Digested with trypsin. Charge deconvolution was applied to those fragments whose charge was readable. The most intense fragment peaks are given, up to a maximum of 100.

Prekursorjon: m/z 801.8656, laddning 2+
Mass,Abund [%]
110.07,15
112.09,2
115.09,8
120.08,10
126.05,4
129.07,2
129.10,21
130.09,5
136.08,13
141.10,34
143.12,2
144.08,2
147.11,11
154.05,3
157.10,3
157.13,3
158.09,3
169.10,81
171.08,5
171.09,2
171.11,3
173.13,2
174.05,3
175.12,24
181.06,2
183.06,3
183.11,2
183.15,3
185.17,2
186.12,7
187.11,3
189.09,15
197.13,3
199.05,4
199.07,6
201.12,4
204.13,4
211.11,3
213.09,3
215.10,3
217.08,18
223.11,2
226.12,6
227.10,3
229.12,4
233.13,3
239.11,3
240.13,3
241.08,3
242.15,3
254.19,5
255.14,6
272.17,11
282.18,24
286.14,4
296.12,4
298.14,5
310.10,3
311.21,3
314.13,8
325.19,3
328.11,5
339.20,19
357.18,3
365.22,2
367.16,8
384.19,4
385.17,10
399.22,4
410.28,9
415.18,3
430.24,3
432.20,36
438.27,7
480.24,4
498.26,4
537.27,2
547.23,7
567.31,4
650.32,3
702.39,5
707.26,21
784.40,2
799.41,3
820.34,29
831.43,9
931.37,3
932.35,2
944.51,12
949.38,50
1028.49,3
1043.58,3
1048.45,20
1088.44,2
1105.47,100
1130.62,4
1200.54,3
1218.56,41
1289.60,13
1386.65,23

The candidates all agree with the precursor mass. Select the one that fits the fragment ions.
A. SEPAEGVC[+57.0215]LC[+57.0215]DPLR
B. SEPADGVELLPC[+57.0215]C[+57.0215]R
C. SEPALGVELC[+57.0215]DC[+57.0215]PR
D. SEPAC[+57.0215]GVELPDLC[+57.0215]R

Answer: C

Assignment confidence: very strong
Fragment annotation:
mz,ion
112.09,imm R-NH3
129.10,int(GV-CO)
141.10,int(PA-CO)
143.12,int(LG-CO)
157.10,int(GV)
158.09,y1-NH3
169.10,int(PA)
171.11,int(LG)
175.12,y1
189.09,a2
199.07,b2-H2O
201.12,int(VE-CO)
211.11,int(VE-H2O)
217.08,b2
227.10,int(EP)
229.12,int(VE)
242.15,int(ALG)
255.14,y2-NH3
272.17,y2
282.18,int(PAL)
286.14,a3
296.12,b3-H2O
298.14,int(EPA)
314.13,b3
339.20,int(PALG)
357.18,a4
367.16,b4-H2O
385.17,b4
399.22,int(LGVE)
415.18,y3-NH3
432.20,y3
438.27,int(PALGV)
480.24,b5-H2O
498.26,b5
537.27,b6-H2O
547.23,y4
567.31,int(PALGVE)
707.26,y5
820.34,y6
931.37,y7-H2O
932.35,y7-NH3
949.38,y7
1048.45,y8
1088.44,y9-NH3
1105.47,y9
1200.54,y10-H2O
1218.56,y10
1289.60,y11
1386.65,y12